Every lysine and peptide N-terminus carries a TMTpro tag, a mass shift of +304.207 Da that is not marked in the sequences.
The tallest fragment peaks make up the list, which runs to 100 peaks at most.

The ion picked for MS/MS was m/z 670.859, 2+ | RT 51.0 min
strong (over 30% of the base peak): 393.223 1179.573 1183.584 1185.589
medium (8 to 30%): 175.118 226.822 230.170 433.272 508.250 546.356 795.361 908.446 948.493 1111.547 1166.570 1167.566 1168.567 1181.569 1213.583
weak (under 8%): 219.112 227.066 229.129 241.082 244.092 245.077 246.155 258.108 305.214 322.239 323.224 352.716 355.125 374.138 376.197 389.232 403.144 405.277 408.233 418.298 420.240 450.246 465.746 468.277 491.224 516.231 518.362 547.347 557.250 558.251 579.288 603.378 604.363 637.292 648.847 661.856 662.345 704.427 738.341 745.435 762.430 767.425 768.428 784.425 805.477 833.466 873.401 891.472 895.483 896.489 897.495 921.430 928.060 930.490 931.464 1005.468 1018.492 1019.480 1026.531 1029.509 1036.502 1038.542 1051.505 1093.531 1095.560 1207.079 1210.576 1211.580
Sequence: QIGTEDFAR - firm, 99%
Modifications: only the fixed ones | Calculated monoisotopic mass: 1339.7057 Da | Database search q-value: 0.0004 | Measured neutral mass: 1339.703 Da | Order taken from the database: none
Assigned peaks: y(1) (175.118), y(2)-NH3 (229.129), y(2) (246.155), tag ion (305.214), y(3)-NH3 (376.197), y(3) (393.223), int(GTED) (403.144), a(1) (405.277), b(1) (433.272), y(4)-NH3 (491.224), y(4) (508.250), a(2) (518.362), b(2) (546.356), b(3) (603.378), y(5) (637.292), p-H2O++ (661.856), p-NH3++ (662.345), b(4) (704.427), y(6) (738.341), y(7) (795.361), a(5) (805.477), b(5) (833.466), y(8) (908.446), b(6)-H2O (930.490), b(6)-NH3 (931.464), b(6) (948.493), b(7) (1095.560)

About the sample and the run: Proteolysis: trypsin. The measurements were made on Orbitrap Fusion Lumos.